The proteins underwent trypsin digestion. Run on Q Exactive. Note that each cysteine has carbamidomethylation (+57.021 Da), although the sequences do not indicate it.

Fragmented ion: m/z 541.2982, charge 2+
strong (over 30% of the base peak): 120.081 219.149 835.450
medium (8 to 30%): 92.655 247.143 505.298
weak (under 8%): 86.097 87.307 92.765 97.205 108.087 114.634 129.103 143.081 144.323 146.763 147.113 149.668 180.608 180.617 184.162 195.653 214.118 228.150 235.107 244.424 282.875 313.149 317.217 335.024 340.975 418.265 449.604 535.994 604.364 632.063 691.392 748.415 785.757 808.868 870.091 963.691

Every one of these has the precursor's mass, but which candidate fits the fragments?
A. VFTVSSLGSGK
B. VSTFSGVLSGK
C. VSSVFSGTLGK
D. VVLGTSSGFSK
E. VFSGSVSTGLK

The answer is E. Matches (b and y ions) = 3 for A, 1 for B, 3 for C, 1 for D and 9 for E.

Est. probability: 0.99
Peak identities: 86.097 (immonium L/I), 120.081 (immonium F), 129.103 (y1-H2O), 147.113 (y1), 219.149 (a2), 235.107 (int. FS), 247.143 (b2), 317.217 (y3), 418.265 (y4), 505.298 (y5), 604.364 (y6), 691.392 (y7), 748.415 (y8), 835.450 (y9)